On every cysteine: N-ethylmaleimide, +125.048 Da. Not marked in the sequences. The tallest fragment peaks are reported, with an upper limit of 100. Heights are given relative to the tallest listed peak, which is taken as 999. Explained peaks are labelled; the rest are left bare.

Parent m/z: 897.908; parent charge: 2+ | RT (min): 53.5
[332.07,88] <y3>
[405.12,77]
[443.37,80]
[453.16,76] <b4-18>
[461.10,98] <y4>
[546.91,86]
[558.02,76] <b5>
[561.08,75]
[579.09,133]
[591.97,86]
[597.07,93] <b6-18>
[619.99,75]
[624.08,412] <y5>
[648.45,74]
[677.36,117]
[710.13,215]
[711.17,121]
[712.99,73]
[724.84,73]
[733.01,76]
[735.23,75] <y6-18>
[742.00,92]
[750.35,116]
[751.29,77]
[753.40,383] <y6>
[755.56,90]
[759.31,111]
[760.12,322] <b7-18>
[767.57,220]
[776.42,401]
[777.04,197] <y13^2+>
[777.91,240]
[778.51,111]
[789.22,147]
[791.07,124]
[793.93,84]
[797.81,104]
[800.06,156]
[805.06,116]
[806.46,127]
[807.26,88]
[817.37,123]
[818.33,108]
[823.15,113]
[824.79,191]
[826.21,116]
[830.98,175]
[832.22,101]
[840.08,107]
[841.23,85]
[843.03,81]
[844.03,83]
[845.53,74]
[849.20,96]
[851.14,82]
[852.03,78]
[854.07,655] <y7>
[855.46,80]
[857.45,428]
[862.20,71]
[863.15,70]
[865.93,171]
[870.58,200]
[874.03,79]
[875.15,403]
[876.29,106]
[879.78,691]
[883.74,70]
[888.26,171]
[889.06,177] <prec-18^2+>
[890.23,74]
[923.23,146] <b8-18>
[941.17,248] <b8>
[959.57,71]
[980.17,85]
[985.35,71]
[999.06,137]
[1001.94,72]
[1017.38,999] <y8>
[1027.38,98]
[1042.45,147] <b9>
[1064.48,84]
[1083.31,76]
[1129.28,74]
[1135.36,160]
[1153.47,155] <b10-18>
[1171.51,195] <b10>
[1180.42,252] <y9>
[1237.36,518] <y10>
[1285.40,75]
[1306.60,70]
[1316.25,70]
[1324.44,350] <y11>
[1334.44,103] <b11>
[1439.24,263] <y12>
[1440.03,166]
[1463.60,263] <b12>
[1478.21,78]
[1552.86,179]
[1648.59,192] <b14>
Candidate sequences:
1. EILDSGYYTEYEGQK: very strong, 99%
Modifications: none
Elemental formula: C80H115N17O30
Calculated mass: 1793.7996 Da
Backbone bonds with an ion: 12 of 14
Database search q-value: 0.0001
Order not fixed by the main ion series: E1-I2, G13-Q14

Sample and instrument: Protease used: trypsin. The peptide ions were fragmented by CID; the mass spectrometer was Orbitrap Fusion Lumos. Fragments were measured at unit resolution, so match them within 0.5 m/z.